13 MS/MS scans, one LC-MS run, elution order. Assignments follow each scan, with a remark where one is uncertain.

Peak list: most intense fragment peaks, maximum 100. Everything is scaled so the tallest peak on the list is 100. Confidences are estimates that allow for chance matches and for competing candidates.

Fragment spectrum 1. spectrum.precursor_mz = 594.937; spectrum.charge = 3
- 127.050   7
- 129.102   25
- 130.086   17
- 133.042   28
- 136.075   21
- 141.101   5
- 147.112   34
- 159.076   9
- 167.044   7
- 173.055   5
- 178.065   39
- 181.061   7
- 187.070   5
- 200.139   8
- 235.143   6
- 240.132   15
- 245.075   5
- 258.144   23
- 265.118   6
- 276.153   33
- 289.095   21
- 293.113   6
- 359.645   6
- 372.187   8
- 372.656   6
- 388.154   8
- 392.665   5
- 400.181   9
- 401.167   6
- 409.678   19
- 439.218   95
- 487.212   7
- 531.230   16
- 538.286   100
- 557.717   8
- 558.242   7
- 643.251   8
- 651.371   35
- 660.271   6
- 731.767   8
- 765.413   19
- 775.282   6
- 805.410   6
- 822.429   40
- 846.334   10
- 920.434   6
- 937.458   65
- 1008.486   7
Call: C[Carbamidomethyl]QK[GG]EDAN[Deamidated]GNIVYEK 90%
PTMs: carbamidomethylation on C1, a diglycine remnant of ubiquitin on K3 and deamidation on N7
Source protein: Transmembrane glycoprotein NMB (Gpnmb, Q99P91)
Residues the ladder does not order: C1-Q2
Peaks accounted for: 129.102 = y1-H2O, 130.086 = y1-NH3, 133.042 = a1, 136.075 = Imm-Y, 147.112 = y1, 159.076 = int. DA-CO, 173.055 = int. N[Deamidated]G, 187.070 = int. DA, 245.075 = int. ED, 258.144 = y2-H2O, 265.118 = int. YE-CO, 276.153 = y2, 289.095 = b2, 293.113 = int. YE, 372.187 = int. K[GG]E, 388.154 = b5 2+, 400.181 = int. N[Deamidated]GNI, 439.218 = y3, 487.212 = int. K[GG]ED, 531.230 = b3, 538.286 = y4, 557.717 = b9-H2O 2+, 643.251 = b4-NH3, 651.371 = y5, 660.271 = b4, 765.413 = y6, 805.410 = y7-NH3, 822.429 = y7, 846.334 = b6, 920.434 = y8-NH3, 937.458 = y8, 1008.486 = y9

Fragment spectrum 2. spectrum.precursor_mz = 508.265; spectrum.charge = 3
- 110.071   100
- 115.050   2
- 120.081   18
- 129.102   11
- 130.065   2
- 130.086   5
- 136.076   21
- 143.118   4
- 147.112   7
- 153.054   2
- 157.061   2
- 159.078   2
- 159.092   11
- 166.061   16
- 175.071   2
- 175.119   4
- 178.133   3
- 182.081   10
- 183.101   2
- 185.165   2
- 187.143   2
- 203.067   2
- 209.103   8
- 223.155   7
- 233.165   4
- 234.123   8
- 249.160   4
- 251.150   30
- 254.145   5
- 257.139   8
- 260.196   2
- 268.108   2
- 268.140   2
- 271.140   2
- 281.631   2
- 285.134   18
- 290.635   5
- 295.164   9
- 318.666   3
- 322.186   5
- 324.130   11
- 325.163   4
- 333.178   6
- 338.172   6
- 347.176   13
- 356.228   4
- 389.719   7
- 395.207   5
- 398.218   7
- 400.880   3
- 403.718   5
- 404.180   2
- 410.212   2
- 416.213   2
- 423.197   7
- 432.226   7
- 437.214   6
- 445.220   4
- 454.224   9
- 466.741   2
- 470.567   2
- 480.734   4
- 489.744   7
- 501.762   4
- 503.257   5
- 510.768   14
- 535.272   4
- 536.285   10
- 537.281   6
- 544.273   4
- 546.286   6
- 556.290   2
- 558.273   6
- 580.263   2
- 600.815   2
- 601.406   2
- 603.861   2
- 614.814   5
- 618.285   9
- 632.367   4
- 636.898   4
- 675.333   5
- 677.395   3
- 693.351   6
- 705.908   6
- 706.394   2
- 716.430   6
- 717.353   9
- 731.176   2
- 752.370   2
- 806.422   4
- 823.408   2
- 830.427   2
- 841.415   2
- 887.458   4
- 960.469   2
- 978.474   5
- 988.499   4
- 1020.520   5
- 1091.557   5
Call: IHFHTGLVDAHLY 99%
PTMs: none
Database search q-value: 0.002
Source protein: Translation initiation factor eIF2B subunit gamma (Eif2b3, B1AUN2)
Residues the ladder does not order: none
Peaks accounted for: 110.071 = Imm-H, 120.081 = Imm-F, 136.076 = Imm-Y, 182.081 = y1, 209.103 = int. AH, 223.155 = a2, 251.150 = b2, 257.139 = int. HF-CO, 268.140 = b4 2+, 285.134 = int. HF, 295.164 = y2, 318.666 = b5 2+, 322.186 = int. AHL, 324.130 = int. DAH, 338.172 = b6-H2O 2+, 347.176 = b6 2+, 398.218 = b3, 403.718 = b7 2+, 423.197 = int. VDAH, 432.226 = y3, 437.214 = int. DAHL, 470.567 = y12 3+, 501.762 = b9-H2O 2+, 503.257 = y4, 510.768 = b9 2+, 535.272 = b4, 537.281 = b10-H2O 2+, 546.286 = b10 2+, 614.814 = b11 2+, 618.285 = y5, 675.333 = b6-H2O, 693.351 = b6, 717.353 = y6, 806.422 = b7, 830.427 = y7, 887.458 = y8, 988.499 = y9, 1020.520 = b9, 1091.557 = b10

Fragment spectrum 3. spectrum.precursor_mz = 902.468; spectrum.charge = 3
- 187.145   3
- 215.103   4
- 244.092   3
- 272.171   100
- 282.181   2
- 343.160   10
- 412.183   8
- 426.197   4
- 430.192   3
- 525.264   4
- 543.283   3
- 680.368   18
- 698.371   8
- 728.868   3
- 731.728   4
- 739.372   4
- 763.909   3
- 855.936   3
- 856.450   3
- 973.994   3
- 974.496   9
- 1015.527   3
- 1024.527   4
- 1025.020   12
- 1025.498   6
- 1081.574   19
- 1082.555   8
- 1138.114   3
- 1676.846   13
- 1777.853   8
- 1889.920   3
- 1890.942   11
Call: VDQSILTGESVSVIK[GG]HTDPVPDPR picked at isotope +2 90%
PTMs: a diglycine remnant of ubiquitin on K15
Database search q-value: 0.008
Residues the ladder does not order: V1-D2, G8-D18, P19-D22, P23-R24
Peaks accounted for: 215.103 = b2, 244.092 = int. DQ, 272.171 = y2, 343.160 = b3, 412.183 = b4-H2O, 430.192 = b4, 525.264 = b5-H2O, 543.283 = b5, 680.368 = y6, 973.994 = y17 2+, 974.496 = y17 2+ iso1, 1015.527 = y18-H2O 2+, 1024.527 = y18 2+, 1025.020 = y18 2+ iso1

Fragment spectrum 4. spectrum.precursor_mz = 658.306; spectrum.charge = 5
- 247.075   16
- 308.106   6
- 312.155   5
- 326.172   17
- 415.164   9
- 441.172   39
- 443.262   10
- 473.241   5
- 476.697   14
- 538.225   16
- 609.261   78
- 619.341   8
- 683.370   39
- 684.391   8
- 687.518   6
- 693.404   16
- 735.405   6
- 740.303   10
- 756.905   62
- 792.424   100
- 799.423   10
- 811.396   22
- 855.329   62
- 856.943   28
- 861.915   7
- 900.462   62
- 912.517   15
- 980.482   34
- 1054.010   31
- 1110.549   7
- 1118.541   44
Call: SHTDPAMDPVEFC[Carbamidomethyl]SEAFQRPYQYLK[GG]R picked at isotope +1 99%
PTMs: carbamidomethylation on C13 and a diglycine remnant of ubiquitin on K25
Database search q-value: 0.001
Source protein: E3 ubiquitin-protein ligase RNF213 (Rnf213, E9Q555)
Residues the ladder does not order: S1-D4, R19-Q22, Y23-R26
Peaks accounted for: 247.075 = int. MD, 308.106 = int. FC[Carbamidomethyl], 312.155 = int. DPV, 326.172 = int. PVE, 415.164 = int. DPAM, 441.172 = b4, 473.241 = int. PVEF, 476.697 = b9 2+, 538.225 = b5, 609.261 = b6, 619.341 = y8 2+, 683.370 = y9 2+, 693.404 = y4, 740.303 = b7, 756.905 = y10 2+, 792.424 = y11 2+, 811.396 = y18 3+, 855.329 = b8, 856.943 = y12 2+, 900.462 = y13 2+, 980.482 = y14 2+, 1054.010 = y15 2+, 1118.541 = y16 2+

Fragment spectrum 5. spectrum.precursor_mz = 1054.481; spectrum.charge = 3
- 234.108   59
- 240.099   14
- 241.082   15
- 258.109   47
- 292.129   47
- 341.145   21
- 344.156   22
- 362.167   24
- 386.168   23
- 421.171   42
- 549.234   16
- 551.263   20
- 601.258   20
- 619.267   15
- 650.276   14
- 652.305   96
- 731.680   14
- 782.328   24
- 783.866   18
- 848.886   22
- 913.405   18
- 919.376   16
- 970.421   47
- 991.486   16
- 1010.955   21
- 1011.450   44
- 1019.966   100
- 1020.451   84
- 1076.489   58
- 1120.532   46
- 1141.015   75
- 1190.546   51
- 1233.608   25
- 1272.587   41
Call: IADNHTPK[GG]ELGM[Oxidation]EEEDVIEVYQEQTGG 99%
PTMs: a diglycine remnant of ubiquitin on K8 and oxidation on M12
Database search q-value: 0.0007
Source protein: Small ubiquitin-related modifier 1 (Sumo1, P63166)
Residues the ladder does not order: I1-H5, P7-K8, G11-E13, E14-D16, Q22-E23, T25-G27
Peaks accounted for: 234.108 = y3, 240.099 = int. QE-H2O, 258.109 = int. QE, 292.129 = int. YQ, 344.156 = y4-H2O, 362.167 = y4, 386.168 = int. QEQ, 421.171 = int. YQE, 551.263 = b5, 601.258 = y6-H2O, 619.267 = y6, 652.305 = b6, 782.328 = y7, 783.866 = b13 2+, 970.421 = b16 2+, 991.486 = b8, 1010.955 = b17-H2O 2+, 1011.450 = b17-NH3 2+, 1019.966 = b17 2+, 1076.489 = b18 2+, 1120.532 = b9, 1141.015 = b19 2+, 1190.546 = b20 2+, 1233.608 = b10

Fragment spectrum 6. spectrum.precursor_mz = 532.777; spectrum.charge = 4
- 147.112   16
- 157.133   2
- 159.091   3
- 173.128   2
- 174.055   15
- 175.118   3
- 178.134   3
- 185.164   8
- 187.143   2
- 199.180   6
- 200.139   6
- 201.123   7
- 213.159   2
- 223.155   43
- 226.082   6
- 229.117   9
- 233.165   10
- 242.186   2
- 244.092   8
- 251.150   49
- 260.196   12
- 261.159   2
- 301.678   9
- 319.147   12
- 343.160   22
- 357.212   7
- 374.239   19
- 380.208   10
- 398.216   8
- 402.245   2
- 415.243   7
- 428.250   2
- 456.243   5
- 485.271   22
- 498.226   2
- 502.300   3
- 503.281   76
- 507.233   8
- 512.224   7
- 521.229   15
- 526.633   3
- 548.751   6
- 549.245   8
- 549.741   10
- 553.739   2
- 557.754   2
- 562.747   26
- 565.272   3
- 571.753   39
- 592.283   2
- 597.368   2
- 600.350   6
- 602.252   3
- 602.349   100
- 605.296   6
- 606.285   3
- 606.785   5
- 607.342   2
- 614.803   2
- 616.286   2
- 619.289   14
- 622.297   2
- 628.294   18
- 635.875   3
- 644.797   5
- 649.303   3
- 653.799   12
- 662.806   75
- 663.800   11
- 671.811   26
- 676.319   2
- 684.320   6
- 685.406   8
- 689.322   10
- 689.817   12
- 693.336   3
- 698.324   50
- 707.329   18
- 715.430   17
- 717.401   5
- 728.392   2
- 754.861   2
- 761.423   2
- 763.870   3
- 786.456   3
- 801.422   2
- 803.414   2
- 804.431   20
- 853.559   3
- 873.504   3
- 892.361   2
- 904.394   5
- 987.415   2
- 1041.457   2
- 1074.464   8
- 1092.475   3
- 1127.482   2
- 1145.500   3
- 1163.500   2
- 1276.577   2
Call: HIFW[Dioxidation]GSGSHTLSALVENLK 90%
PTMs: dioxidation on W4
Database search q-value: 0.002
Source protein: Transferrin receptor protein 1 (Tfrc, Q62351)
Residues the ladder does not order: H1-I2, S6-S8
Peaks accounted for: 147.112 = y1, 159.091 = Imm-W, 173.128 = int. LS-CO, 185.164 = int. LV-CO, 201.123 = int. LS, 213.159 = int. LV, 223.155 = a2, 226.082 = int. EN-H2O, 229.117 = int. VE, 233.165 = int. IF-CO, 242.186 = y2-H2O, 244.092 = int. EN, 251.150 = b2, 260.196 = y2, 261.159 = int. IF, 301.678 = y5 2+, 343.160 = int. VEN, 357.212 = y3-NH3, 374.239 = y3, 380.208 = b3-H2O, 398.216 = b3, 428.250 = y8-H2O 2+, 456.243 = int. LVEN, 485.271 = y4-H2O, 503.281 = y4, 512.224 = b9-H2O 2+, 521.229 = b9 2+, 562.747 = b10-H2O 2+, 571.753 = b10 2+, 602.349 = y5, 616.286 = b4, 619.289 = b11-H2O 2+, 628.294 = b11 2+, 662.806 = b12-H2O 2+, 671.811 = b12 2+, 698.324 = b13-H2O 2+, 707.329 = b13 2+, 715.430 = y6, 728.392 = y14 2+, 754.861 = b14-H2O 2+, 763.870 = b14 2+, 873.504 = y8, 904.394 = b8, 1041.457 = b9

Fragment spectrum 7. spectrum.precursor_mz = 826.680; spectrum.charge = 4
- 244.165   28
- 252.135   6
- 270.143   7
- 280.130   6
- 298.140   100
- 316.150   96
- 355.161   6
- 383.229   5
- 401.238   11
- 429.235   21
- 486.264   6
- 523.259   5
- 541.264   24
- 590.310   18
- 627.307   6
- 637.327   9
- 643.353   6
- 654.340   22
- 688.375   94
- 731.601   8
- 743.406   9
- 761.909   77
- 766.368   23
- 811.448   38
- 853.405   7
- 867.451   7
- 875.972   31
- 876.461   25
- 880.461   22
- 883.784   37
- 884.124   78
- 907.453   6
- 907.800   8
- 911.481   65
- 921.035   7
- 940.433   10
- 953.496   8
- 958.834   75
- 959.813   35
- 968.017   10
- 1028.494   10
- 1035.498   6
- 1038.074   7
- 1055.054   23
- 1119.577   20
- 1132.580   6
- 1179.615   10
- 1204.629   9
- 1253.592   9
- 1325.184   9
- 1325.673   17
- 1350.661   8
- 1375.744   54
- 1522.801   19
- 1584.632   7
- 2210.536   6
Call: ESVLPGAPGSGLESSLAEVFPVGK[GG]HGSLGANPK picked at isotope +1 99%
PTMs: a diglycine remnant of ubiquitin on K24
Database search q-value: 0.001
Source protein: Fructose-2,6-bisphosphatase TIGAR (Tigar, Q8BZA9)
Residues the ladder does not order: E1-V3, P5-A7, P8-S10, G11-L12, P21-V22, G23-K24, G26-L28, A30-N31, P32-K33
Peaks accounted for: 244.165 = y2, 298.140 = b3-H2O, 316.150 = b3, 401.238 = a4, 429.235 = b4, 486.264 = y5, 541.264 = int. PGSGLE, 590.310 = y11 2+, 654.340 = b7, 688.375 = y13 2+, 743.406 = y8, 761.909 = y14 2+, 811.448 = y15 2+, 867.451 = y16-NH3 2+, 875.972 = y16 2+, 880.461 = y9, 883.784 = y26 3+, 884.124 = y26 3+ iso1, 911.481 = y17 2+, 958.834 = b29 3+, 968.017 = y18 2+, 1055.054 = y20 2+, 1119.577 = y21 2+, 1179.615 = y11, 1204.629 = y23 2+, 1325.184 = y26 2+, 1350.661 = b15-H2O, 1375.744 = y13, 1522.801 = y14

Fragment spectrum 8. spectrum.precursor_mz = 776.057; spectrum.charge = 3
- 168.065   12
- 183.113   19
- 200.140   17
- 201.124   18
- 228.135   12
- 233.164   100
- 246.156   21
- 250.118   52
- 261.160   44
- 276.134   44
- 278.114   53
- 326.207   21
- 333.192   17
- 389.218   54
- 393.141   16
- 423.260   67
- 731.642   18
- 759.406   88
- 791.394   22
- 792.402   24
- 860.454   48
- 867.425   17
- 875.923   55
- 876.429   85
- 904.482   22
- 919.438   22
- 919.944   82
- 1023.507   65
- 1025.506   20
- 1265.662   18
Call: LFQVSPDC[Carbamidomethyl]LK[GG]YTPESLWK picked at isotope +1 99%
PTMs: carbamidomethylation on C8 and a diglycine remnant of ubiquitin on K10
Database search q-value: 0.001
Source protein: Schlafen family member 8 (Slfn8, B1ARD8)
Residues the ladder does not order: L1-F2, P6-L9, P13-L16, W17-K18
Peaks accounted for: 183.113 = int. SL-H2O, 200.140 = int. QV-CO, 201.124 = int. SL, 228.135 = int. QV, 233.164 = a2, 261.160 = b2, 276.134 = int. FQ, 333.192 = y2, 389.218 = b3, 759.406 = y6, 860.454 = y7, 867.425 = y13-NH3 2+, 875.923 = y13 2+, 876.429 = y13 2+ iso1, 919.438 = y14 2+, 919.944 = y14 2+ iso1, 1023.507 = y8, 1265.662 = y9

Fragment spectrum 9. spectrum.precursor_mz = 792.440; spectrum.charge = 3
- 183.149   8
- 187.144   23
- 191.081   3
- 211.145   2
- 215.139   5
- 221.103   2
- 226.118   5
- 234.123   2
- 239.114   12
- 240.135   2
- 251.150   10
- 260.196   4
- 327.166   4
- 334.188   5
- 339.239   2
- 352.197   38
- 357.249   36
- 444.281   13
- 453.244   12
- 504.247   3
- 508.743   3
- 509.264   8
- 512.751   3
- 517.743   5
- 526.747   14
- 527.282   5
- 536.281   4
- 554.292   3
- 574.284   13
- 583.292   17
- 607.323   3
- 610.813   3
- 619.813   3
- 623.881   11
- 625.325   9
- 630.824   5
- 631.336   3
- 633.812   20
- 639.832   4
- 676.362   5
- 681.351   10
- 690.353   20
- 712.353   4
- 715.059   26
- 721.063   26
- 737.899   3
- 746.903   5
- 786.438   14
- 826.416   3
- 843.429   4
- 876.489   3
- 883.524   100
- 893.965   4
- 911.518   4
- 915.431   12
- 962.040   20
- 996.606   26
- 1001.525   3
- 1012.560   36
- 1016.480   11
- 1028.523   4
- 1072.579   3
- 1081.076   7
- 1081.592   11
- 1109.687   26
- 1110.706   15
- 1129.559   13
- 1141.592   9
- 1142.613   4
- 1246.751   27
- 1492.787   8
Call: TLHTTASNW[Trp->Kynurenin]LHLIPQTLSPLK 90%
PTMs: oxidation to kynurenine on W9
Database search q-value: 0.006
Source protein: Cytoplasmic dynein 1 heavy chain 1 (Dync1h1, Q9JHU4)
Residues the ladder does not order: T1-L2, N8-W9, P14-L17, L20-K21
Peaks accounted for: 183.149 = int. IP-CO, 187.144 = a2, 211.145 = int. IP, 215.139 = b2, 221.103 = int. HT-H2O, 226.118 = int. PQ, 239.114 = int. HT, 251.150 = int. LH, 260.196 = y2, 327.166 = int. PQT, 334.188 = b3-H2O, 339.239 = y3-H2O, 352.197 = b3, 357.249 = y3, 444.281 = y4, 453.244 = b4, 508.743 = b9 2+, 527.282 = int. PQTLS, 536.281 = b5-H2O, 554.292 = b5, 607.323 = b6-H2O, 623.881 = y11 2+, 625.325 = b6, 633.812 = b11 2+, 681.351 = b12-H2O 2+, 690.353 = b12 2+, 712.353 = b7, 721.063 = y19 3+, 737.899 = b13-H2O 2+, 746.903 = b13 2+, 786.438 = precursor-H2O 3+, 883.524 = y8, 911.518 = y16 2+, 962.040 = y17 2+, 996.606 = y9, 1001.525 = b18-NH3 2+, 1012.560 = y18 2+, 1016.480 = b9, 1072.579 = y19-NH3 2+, 1109.687 = y10, 1129.559 = b10, 1246.751 = y11, 1492.787 = b13

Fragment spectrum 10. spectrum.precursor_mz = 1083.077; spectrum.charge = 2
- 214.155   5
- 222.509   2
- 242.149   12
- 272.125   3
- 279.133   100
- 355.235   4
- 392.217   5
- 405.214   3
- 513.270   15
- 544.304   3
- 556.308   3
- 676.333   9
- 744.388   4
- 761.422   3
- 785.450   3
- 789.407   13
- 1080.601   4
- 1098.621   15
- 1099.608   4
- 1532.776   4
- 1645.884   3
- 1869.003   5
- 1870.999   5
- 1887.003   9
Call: QLLSTK[GG]LAEPSSLQYLPY 90%
PTMs: a diglycine remnant of ubiquitin on K6
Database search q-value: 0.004
Source protein: 3-hydroxy-3-methylglutaryl-coenzyme A reductase (Hmgcr, Q01237)
Residues the ladder does not order: Q1-L2, S4-K6, L7-E9, P10-Y15, P17-Y18
Peaks accounted for: 214.155 = a2, 242.149 = b2, 272.125 = int. PSS, 279.133 = y2, 355.235 = b3, 392.217 = y3, 405.214 = int. LQY, 513.270 = int. PSSLQ, 544.304 = int. LSTK[GG], 556.308 = int. K[GG]LAE, 676.333 = int. PSSLQY, 785.450 = b6, 1080.601 = b9-H2O, 1098.621 = b9, 1869.003 = b16-H2O, 1887.003 = b16

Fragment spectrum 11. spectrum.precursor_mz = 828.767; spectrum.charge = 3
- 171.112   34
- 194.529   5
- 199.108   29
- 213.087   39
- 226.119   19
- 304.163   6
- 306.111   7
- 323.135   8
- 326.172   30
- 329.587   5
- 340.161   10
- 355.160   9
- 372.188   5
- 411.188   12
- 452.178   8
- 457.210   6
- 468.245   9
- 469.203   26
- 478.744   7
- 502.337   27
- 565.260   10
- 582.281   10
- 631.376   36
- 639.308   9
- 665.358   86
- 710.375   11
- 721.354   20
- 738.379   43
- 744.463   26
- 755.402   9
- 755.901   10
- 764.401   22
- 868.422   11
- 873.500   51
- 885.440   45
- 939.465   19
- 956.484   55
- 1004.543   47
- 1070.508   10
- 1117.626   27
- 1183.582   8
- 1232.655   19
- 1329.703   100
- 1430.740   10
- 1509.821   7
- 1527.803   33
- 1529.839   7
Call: NPQELGVFAPTPDLMELEK[GG]IK picked at isotope +1 99%
PTMs: a diglycine remnant of ubiquitin on K19
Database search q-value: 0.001
Source protein: Ras and Rab interactor 2 (Rin2, Q9D684)
Residues the ladder does not order: N1-Q3, K19-K21
Peaks accounted for: 171.112 = int. LG, 199.108 = int. PT, 213.087 = int. PD, 226.119 = int. PQ, 304.163 = int. GVF, 323.135 = b3-NH3, 326.172 = int. PDL, 340.161 = b3, 355.160 = int. PQE, 372.188 = int. EK[GG], 411.188 = int. PTPD, 452.178 = b4-NH3, 457.210 = int. PDLM, 468.245 = int. PQEL, 469.203 = b4, 502.337 = y3, 565.260 = b5-NH3, 582.281 = b5, 631.376 = y4, 639.308 = b6, 665.358 = y10 2+, 721.354 = b7-NH3, 738.379 = b7, 744.463 = y5, 755.402 = y12-H2O 2+, 755.901 = y12-NH3 2+, 764.401 = y12 2+, 868.422 = b8-NH3, 873.500 = y6, 885.440 = b8, 939.465 = b9-NH3, 956.484 = b9, 1004.543 = y7, 1117.626 = y8, 1232.655 = y9, 1329.703 = y10, 1430.740 = y11, 1527.803 = y12

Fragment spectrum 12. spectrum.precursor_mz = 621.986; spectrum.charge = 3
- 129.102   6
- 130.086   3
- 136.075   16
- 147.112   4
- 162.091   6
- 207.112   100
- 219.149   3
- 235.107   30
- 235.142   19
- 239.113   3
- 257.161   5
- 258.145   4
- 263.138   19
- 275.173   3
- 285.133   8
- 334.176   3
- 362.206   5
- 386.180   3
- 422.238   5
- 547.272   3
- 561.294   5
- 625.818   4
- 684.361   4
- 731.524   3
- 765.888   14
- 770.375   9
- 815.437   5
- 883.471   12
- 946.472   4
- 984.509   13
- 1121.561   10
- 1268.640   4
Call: SFVYVFHTLGQYFQK 99%
PTMs: none
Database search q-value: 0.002
Source protein: Transmembrane glycoprotein NMB (Gpnmb, Q99P91)
Residues the ladder does not order: S1-F2, G10-Y12
Peaks accounted for: 129.102 = y1-H2O, 130.086 = y1-NH3, 136.075 = Imm-Y, 147.112 = y1, 207.112 = a2, 235.107 = b2, 235.142 = int. VY-CO, 239.113 = int. HT, 257.161 = y2-H2O, 258.145 = y2-NH3, 263.138 = int. VY, 275.173 = y2, 285.133 = int. FH, 334.176 = b3, 362.206 = int. VYV, 386.180 = int. FHT, 422.238 = y3, 561.294 = y9 2+, 625.818 = y10-H2O 2+, 684.361 = y11 2+, 765.888 = y12 2+, 770.375 = y6, 815.437 = y13 2+, 883.471 = y7, 984.509 = y8, 1121.561 = y9, 1268.640 = y10

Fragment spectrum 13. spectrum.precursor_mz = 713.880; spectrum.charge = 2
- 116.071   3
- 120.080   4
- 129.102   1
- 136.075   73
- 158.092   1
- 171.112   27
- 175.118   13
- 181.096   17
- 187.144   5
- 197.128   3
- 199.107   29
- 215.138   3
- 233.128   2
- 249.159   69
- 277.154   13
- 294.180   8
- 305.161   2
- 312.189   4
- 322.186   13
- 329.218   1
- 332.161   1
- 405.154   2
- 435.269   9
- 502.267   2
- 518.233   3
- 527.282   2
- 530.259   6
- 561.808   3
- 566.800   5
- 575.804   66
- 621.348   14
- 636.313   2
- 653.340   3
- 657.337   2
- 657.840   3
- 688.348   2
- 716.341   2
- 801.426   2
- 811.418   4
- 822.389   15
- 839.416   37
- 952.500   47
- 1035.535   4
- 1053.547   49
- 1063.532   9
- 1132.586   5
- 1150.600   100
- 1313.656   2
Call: IYPTIW[Dioxidation]WLFR 45%; else IYPTIWW[Dioxidation]LFR 45%
The site of the modification is ambiguous.
Peaks accounted for (best match): 120.080 = Imm-F, 136.075 = Imm-Y, 158.092 = y1-NH3, 171.112 = int. PT-CO, 175.118 = y1, 181.096 = int. PT-H2O, 187.144 = int. TI-CO, 197.128 = int. TI-H2O, 199.107 = int. PT, 215.138 = int. TI, 249.159 = a2, 277.154 = b2, 294.180 = int. PTI-H2O, 305.161 = y2-NH3, 312.189 = int. PTI, 322.186 = y2, 332.161 = int. IW[Dioxidation], 405.154 = int. W[Dioxidation]W, 435.269 = y3, 527.282 = y7 2+, 530.259 = int. PTIW[Dioxidation], 566.800 = y8-H2O 2+, 575.804 = y8 2+, 621.348 = y4, 657.337 = y9 2+, 657.840 = y9 2+ iso1, 716.341 = int. PTIW[Dioxidation]W, 822.389 = y5-NH3, 839.416 = y5, 952.500 = y6, 1035.535 = y7-H2O, 1053.547 = y7, 1132.586 = y8-H2O, 1150.600 = y8, 1313.656 = y9

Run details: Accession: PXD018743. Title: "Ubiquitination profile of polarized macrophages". The analysed material came from Mus musculus. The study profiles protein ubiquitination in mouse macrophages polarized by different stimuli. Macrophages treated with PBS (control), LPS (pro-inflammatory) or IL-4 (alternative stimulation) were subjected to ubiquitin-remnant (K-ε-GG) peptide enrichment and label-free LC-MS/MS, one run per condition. The digest was prepared with trypsin. Instrument and fragmentation method: Q Exactive, HCD.